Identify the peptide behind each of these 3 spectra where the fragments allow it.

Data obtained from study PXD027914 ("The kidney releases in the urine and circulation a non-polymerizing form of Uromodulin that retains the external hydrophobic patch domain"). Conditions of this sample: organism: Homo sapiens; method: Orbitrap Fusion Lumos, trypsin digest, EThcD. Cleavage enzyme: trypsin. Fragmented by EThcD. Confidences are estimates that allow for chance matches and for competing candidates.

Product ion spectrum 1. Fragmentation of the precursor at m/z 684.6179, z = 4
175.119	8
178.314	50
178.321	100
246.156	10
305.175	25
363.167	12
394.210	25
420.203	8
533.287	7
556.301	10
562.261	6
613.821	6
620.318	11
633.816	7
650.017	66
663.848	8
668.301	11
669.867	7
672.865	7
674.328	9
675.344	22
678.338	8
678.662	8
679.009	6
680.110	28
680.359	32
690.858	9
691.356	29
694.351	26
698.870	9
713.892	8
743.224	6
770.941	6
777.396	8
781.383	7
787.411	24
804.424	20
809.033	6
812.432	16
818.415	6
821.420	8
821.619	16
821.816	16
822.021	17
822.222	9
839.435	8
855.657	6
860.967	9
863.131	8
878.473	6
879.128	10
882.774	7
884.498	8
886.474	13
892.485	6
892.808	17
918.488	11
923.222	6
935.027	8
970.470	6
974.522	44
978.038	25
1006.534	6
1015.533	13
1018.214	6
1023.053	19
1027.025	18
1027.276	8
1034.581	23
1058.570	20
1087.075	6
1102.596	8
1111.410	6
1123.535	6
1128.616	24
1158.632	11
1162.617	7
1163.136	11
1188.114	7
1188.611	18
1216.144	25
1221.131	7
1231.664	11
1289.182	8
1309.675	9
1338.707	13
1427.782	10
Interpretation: MRDLSALPNLNVALIQTSLAWHDR isolated at M+1 (fairly confident, 90%)
Calculated monoisotopic mass: 2733.4385 Da; Bond coverage: 15 of 23
Fragment assignments: 650.017 y17+++, 974.522 y17++, 680.359 precursor-NH3++++ isotope, 691.356 c6, 680.110 precursor-NH3++++, 394.210 b7++, 978.038 c18++, 305.175 c2, 1216.144 z22++, 1128.616 c10, 787.411 b7, 1034.581 c19++, 1058.570 z19++, 1023.053 z18++, 812.432 y14++, 1015.533 c9, 1231.664 c22++, 620.318 c5, 1163.136 c21++, 1158.632 z21++, 668.301 z5, 556.301 b10++, 860.967 z15++, 674.328 b6, 420.203 c3, 175.119 y1, 863.131 z23+++, 1289.182 c23++, 781.383 z6, 533.287 c4, 970.470 z8+H, 613.821 y10++

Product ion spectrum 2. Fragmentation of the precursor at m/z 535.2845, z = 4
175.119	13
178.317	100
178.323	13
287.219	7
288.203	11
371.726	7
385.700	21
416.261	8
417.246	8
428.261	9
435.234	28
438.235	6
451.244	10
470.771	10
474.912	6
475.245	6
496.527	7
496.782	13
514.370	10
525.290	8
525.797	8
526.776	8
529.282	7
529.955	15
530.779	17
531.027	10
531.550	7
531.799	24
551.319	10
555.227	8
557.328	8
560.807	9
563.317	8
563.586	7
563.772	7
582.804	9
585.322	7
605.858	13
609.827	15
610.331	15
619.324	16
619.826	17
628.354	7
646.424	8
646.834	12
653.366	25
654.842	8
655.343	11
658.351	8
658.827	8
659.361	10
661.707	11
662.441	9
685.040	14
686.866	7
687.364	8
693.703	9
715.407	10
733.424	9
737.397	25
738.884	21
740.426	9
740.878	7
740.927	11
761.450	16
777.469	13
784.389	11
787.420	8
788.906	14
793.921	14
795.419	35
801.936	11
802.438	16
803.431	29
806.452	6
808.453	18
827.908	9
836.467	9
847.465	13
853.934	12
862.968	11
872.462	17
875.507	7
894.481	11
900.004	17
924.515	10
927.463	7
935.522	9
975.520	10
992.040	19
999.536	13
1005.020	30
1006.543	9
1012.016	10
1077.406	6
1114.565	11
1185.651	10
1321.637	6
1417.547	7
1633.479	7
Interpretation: VAVFEGLNAGDKDFSSIIQK (tentative, 50%); or VAVFEGINAGDKDFSSIIQK (tentative, 50%)
Mass alone cannot separate the I and L versions.
Fragment assignments (top candidate): 1005.020 c19++, 619.826 y11++ isotope, 530.779 precursor-H2O++++, 619.324 y11++, 610.331 c12++ isotope, 609.827 c12++, 788.906 z15++, 847.465 c8, 646.834 z12++, 784.389 c15++, 655.343 y12++ isotope, 531.027 precursor-NH3++++, 975.520 c10, 1012.016 z19++, 827.908 c16++, 733.424 c7, 582.804 z10++, 525.797 z9++ isotope, 525.290 z9++, 417.246 b4, 658.827 b13++, 563.317 c5, 654.842 y12++, 740.878 c14++, 806.452 z7, 475.245 y13+++ isotope, 474.912 y13+++

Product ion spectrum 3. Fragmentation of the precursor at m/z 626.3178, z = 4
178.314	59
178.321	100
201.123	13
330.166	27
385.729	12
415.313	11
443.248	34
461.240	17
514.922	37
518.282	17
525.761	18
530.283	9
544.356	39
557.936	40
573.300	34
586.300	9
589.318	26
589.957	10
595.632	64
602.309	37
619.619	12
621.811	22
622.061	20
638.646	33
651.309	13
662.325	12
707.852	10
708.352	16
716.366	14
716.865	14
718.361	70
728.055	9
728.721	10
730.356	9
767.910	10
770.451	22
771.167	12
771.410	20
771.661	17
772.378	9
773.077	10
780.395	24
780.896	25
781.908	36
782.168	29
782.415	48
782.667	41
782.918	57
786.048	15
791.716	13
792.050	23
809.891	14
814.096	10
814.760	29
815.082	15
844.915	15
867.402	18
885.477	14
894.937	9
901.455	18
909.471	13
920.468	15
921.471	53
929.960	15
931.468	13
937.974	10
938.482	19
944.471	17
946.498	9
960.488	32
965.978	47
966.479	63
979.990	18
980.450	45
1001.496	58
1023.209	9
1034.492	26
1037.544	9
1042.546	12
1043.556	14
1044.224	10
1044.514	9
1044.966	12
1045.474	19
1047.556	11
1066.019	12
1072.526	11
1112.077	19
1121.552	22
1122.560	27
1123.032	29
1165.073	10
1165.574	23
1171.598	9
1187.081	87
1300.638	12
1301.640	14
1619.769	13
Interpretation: LKREEPDNFGDIQEIEAEIEK (tentative, 50%); or LKREEPDNFGDIQELEAEIEK (tentative, 50%)
Mass alone cannot separate the I and L versions.
Fragment assignments (top candidate): 1187.081 c20++, 718.361 y6, 595.632 b15+++, 966.479 c16++ isotope, 1001.496 c17++, 965.978 c16++, 980.450 z17++, 557.936 b14+++, 544.356 c4, 602.309 c10++, 514.922 b13+++, 573.300 z5, 638.646 b16+++, 960.488 y8, 1123.032 z19++, 1122.560 c19++, 589.318 y5, 780.896 c13++ isotope, 780.395 c13++, 792.050 c20+++ isotope, 621.811 precursor-H2O++++, 770.451 c6, 622.061 precursor-NH3++++, 1045.474 z18++ isotope, 867.402 z15++, 901.455 c15++, 944.471 z8, 518.282 y4, 708.352 b12++ isotope, 786.048 b20+++, 844.915 c14++, 716.865 c12++ isotope, 1301.640 z11+H, 716.366 c12++, 809.891 z14++, 885.477 c7, 791.716 c20+++, 651.309 b11++, 1619.769 z14+H, 1044.966 z18++, 1300.638 z11, 1066.019 c18++, 662.325 b17+++, 385.729 c6++, 415.313 c3, 1072.526 z9, 707.852 b12++